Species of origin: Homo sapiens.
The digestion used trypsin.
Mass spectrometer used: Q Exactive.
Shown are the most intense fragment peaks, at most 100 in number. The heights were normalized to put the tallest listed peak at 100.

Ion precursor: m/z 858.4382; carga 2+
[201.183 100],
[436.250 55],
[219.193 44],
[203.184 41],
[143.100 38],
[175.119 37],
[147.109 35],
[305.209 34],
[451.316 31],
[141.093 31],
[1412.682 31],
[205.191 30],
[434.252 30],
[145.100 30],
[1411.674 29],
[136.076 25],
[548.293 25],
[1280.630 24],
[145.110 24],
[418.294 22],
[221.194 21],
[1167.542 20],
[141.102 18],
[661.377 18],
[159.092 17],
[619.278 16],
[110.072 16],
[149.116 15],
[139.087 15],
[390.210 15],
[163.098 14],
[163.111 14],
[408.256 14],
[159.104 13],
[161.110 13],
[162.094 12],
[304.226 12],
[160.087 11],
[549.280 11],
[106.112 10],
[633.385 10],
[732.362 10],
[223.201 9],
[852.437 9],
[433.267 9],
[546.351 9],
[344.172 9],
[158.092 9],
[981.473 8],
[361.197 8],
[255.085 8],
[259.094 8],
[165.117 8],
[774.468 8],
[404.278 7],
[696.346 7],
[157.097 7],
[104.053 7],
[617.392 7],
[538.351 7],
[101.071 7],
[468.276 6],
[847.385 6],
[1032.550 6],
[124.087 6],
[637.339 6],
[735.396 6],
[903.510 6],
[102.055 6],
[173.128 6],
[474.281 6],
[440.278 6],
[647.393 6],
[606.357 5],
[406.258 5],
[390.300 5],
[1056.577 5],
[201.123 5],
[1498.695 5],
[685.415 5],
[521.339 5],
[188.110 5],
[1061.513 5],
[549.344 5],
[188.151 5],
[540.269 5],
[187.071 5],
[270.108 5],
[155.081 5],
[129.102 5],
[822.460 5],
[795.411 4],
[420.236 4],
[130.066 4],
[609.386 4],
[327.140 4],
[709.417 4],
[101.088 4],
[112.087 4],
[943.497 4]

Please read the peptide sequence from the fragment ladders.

Precursor (2+) at m/z 858.4382: neutral mass 1714.862 Da.

Reading from the C-terminal end, the y series starts at water plus a proton (19.018):
y1 175.119: +156.101 = R
y2 361.197: +186.078 = W
y3 474.281: +113.084 = L/I
y4 637.339: +163.058 = Y
y6 852.437: +215.098 = possibly N + T, or Q + S (order not shown)
y7 981.473: +129.036 = E
y ion 1167.542: +186.069 = possibly W, or A + D, or E + G (order not shown)
y ion 1280.630: +113.088 = L/I
Final y -> MH+: 435.24 = M with the terminal +304.21

The b series is read from the N-terminus and starts from a proton (1.007):
b1 436.250: +435.243 = M with the terminal +304.21
b2 549.344: +113.094 = L/I
b3 606.357: +57.013 = G
b4 735.396: +129.039 = E

These singly charged ions give only part of the sequence: [+304.2054]-MLGEE[215.098 Da]YLWR. L = Leu or Ile.

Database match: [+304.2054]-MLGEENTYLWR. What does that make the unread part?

215.098 Da is NT, whose residues add up to 215.091.
The peptide's calculated mass is 1714.866 Da.

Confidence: 0.99
Fragment assignments: 436.25 b1, 175.12 y1, 136.08 immonium Y, 1280.63 y10, 1167.54 y9, 159.09 immonium W, 408.26 a1, 852.44 y6, 344.17 y2-NH3, 158.09 y1-NH3, 981.47 y7, 361.20 y2, 104.05 immonium M, 637.34 y4, 735.40 b4, 102.06 immonium E, 474.28 y3, 606.36 b3, 521.34 a2, 1061.51 b7-H2O, 549.34 b2, 112.09 immonium R-NH3